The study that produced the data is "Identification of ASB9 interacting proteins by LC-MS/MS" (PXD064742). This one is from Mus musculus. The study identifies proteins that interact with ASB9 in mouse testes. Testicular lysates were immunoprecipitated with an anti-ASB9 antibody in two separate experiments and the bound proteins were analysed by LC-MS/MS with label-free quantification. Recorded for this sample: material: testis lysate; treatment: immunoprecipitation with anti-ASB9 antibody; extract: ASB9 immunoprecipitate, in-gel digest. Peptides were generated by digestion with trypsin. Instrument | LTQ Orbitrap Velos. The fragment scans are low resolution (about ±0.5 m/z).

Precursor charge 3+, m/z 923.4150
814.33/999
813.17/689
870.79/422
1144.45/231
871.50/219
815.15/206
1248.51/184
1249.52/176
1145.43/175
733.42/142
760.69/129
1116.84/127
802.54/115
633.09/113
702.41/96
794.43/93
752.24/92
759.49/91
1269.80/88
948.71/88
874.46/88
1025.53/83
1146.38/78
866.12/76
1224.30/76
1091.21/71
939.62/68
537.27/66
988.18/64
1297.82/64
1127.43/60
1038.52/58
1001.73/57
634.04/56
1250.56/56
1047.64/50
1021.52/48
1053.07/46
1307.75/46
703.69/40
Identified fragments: y4 at 537.27; y6 +QE at 794.43; y8 +DE at 1038.52; y10 +PL at 1248.51; y13²⁺ +YGR at 813.17; y14²⁺ +D at 870.79; y15²⁺ +R at 948.71; y17³⁺ +WD at 733.42; y19³⁺ +NE at 814.33; b9 at 1144.45; b10 +Y at 1307.75; b12²⁺ +GR at 760.69; b14²⁺ +PL at 866.12; b16²⁺ +DE at 988.18; b18²⁺ +QE at 1116.84; b20²⁺ +SQ at 1224.30; b21²⁺ +F at 1297.82; y8-NH3 at 1021.52; y15-H2O²⁺ at 939.62; b9-NH3 at 1127.43; b12-H2O²⁺ or b12-NH3²⁺ at 752.24; b9 isotope at 1145.43; y10 isotope at 1249.52
Best match: NVDNEWDRDYGRPLDEQESQFR (high, 99%)
Intensity explained: 73%
Bond coverage: 12 of 21
Source protein: YLP motif-containing protein 1 (Ylpm1, D3YWX2)
Protein positions: 1298-1319
Taxon: Mus musculus
Order taken from the database: N1-D3, N4-E5, W6-D7, G11-R12, P13-L14, D15-E16, Q17-E18, S19-Q20